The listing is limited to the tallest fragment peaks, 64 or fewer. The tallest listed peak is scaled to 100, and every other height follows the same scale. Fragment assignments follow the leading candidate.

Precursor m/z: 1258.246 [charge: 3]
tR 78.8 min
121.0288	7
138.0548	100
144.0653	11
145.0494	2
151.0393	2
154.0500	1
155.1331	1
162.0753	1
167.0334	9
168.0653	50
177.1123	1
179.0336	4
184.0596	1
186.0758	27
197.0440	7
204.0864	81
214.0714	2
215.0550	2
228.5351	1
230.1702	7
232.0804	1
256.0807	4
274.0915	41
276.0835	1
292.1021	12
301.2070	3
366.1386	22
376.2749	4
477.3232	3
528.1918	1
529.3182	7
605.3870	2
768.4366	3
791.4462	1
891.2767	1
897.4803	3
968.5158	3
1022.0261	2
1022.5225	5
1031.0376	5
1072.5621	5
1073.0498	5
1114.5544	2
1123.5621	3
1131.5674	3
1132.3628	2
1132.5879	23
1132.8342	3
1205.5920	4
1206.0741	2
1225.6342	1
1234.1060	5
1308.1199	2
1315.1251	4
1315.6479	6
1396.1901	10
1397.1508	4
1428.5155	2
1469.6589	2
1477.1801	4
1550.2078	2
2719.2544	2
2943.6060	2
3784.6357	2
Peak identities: ox HexNAc fragment 138.0548, ox HexNAc fragment 144.0653, ox HexNAc-2H2O 168.0653, ox HexNAc-H2O 186.0758, ox HexNAc 204.0864, cleaved tag 230.1702, b1 301.2070, ox HexHexNAc 366.1386, y1 376.2749, y2 477.3232, ox Hex2HexNAc 528.1918, b3 529.3182, y3 605.3870, y4 768.4366, y5 897.4803, y6 968.5158, Y0++ 1031.0376, y7-NH3 1114.5544, y7 1131.5674, Y1++ 1132.5879, Y2++ 1234.1060, Y4++ 1396.1901, Y5++ 1477.1801
Assignment: (+229.16)-ALDNSSLYAEYQTK(+229.16), glycosylated (about 1712 Da of glycan, composition uncertain)
Estimated probability: 90%
Measured neutral mass: 3771.716 Da

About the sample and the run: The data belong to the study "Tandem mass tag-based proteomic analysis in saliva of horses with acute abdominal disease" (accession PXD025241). The sample under study is from Equus caballus. The study asks how the salivary proteome of horses changes with acute abdominal disease, to find possible biomarkers. Saliva from diseased horses and healthy horses was labelled with TMT 6-plex and run in multiplexed sets, each containing a pooled internal standard. Recorded for this sample: material: saliva; mixed conditions: acute abdominal disease and healthy horses with pooled internal standard. Proteolytic enzyme: trypsin. Instrument | Q Exactive Plus.